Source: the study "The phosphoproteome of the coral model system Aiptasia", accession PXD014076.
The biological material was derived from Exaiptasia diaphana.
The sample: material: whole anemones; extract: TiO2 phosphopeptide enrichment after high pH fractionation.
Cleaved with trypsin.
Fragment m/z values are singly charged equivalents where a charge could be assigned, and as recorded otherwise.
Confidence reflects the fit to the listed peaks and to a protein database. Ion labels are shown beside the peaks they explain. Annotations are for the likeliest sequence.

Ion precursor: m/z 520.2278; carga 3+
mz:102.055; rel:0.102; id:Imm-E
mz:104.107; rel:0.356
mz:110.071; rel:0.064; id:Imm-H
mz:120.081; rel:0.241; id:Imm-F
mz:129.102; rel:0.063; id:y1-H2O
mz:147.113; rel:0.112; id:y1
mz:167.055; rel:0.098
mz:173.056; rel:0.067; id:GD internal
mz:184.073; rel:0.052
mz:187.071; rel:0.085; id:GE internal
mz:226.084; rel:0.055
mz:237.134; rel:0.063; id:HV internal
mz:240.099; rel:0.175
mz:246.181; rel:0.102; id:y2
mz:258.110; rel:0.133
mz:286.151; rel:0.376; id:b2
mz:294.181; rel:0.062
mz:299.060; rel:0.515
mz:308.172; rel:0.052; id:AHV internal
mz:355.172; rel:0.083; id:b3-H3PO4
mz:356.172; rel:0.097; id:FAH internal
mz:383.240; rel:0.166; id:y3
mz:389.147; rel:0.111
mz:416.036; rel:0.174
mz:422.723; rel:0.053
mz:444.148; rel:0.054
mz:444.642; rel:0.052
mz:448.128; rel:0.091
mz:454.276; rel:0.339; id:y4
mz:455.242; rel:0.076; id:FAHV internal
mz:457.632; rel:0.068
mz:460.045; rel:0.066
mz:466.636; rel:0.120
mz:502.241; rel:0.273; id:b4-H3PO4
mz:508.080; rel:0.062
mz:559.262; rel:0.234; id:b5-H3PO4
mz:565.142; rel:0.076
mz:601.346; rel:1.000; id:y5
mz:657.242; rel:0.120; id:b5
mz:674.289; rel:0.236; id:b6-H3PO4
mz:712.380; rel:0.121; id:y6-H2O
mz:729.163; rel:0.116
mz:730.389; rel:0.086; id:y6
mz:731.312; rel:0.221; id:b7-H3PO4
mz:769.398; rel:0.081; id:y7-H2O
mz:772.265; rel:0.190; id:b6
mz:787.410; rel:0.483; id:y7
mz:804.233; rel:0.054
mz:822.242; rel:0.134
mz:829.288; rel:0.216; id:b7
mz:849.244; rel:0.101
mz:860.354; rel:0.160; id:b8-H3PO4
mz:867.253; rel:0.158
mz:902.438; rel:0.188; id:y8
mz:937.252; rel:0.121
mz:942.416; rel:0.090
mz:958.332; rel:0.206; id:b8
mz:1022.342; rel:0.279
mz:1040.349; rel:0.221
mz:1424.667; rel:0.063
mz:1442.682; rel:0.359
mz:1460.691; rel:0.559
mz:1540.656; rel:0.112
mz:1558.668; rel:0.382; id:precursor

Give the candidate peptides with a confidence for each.
RES[+79.9663]FGDGEFAHVK (confidence 99%)

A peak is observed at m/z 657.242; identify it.
The signal at m/z 657.242 corresponds to b5, namely the first 5 residues (RESFG), charge 1+.

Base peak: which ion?
The signal at m/z 601.346 corresponds to y5, namely the last 5 residues (FAHVK), charge 1+.